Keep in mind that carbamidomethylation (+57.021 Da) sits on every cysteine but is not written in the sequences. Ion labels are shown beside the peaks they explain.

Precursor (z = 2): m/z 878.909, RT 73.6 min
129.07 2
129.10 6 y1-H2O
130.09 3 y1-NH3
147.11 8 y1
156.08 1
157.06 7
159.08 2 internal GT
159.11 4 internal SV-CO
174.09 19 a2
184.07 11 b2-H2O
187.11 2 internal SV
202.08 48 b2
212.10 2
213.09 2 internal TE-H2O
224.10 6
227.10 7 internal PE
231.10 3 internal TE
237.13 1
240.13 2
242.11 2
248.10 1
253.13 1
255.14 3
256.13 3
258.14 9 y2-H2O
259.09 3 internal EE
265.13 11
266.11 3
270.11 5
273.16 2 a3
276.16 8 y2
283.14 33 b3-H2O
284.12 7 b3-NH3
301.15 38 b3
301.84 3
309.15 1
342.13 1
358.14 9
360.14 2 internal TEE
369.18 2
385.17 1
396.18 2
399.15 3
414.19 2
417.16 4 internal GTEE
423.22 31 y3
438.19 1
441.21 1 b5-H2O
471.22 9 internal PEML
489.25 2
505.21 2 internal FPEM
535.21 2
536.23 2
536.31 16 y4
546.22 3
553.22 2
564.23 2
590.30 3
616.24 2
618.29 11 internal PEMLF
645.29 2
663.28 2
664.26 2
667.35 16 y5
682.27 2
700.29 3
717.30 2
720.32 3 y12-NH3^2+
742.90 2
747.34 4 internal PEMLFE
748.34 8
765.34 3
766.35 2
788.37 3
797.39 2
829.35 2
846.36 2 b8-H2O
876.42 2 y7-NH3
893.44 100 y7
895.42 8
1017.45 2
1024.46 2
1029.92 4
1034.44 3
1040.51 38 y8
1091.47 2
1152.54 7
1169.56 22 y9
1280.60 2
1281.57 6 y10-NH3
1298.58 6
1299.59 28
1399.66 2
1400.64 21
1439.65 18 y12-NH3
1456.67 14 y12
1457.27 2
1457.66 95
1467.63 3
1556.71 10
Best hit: NSVGTEEFPEMLFEK, 0.99
PTMs: none
Share of listed intensity explained: 61%
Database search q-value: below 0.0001
Source protein: Ubiquitin-activating enzyme E1-like (SMACR_07257, A0A8S8ZMW9)
Species: Sordaria macrospora

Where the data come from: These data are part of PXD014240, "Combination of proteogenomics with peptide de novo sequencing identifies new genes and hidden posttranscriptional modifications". Species of origin: Sordaria macrospora. Conditions of this sample: strain: R19027 (wild type); genotype: wild type; genome: PRJNA391581; material: mycelium; time: 7 days; medium: BMM liquid medium; method: trypsin digestion, pH 8. Proteins were subjected to digestion with trypsin.